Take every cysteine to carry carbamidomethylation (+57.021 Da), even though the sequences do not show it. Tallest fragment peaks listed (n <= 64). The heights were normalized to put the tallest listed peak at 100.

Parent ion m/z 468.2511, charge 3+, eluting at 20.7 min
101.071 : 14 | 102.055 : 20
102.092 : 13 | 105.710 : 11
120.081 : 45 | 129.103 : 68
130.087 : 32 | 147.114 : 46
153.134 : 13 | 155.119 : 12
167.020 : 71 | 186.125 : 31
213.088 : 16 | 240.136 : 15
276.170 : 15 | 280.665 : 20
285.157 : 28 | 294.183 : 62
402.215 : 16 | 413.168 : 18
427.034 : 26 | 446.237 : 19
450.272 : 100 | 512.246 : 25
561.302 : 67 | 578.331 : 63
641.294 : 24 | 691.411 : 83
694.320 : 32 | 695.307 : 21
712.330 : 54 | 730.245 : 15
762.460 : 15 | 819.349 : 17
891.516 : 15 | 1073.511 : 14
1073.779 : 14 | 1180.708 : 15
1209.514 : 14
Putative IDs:
- GKNPDEALQGVFK 99%
Mods: none
Molecular formula: C62H99N17O20
Monoisotopic mass: 1401.7252 Da
Mass error: +4.4 ppm
Explained intensity: 73%
Bond coverage: 8 of 12
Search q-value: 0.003
Protein: Tubulin polymerization-promoting protein family member 2 (Tppp2, Q0P5Y3)
Taxon: Mus musculus
Peaks accounted for:
imm. Q	101.071
imm. E	102.055
imm. F	120.081
y1-18	129.103
y1-17	130.087
y1	147.114
b2	186.125
internal PD	213.088
y2-18	276.170
internal QGV	285.157
y2	294.183
internal PDEA	413.168
y4	450.272
b5	512.246
y5-17	561.302
y5	578.331
b6	641.294
y6	691.411
b7-18	694.320
b7-17	695.307
b7	712.330
y7	762.460

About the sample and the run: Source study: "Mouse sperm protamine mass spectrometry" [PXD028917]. The sample was taken from Mus musculus. Experimental condition: material: sperm; extract: acid-extracted protein, gel band of protamine 1 and 2. Digest: trypsin. Run on Q Exactive.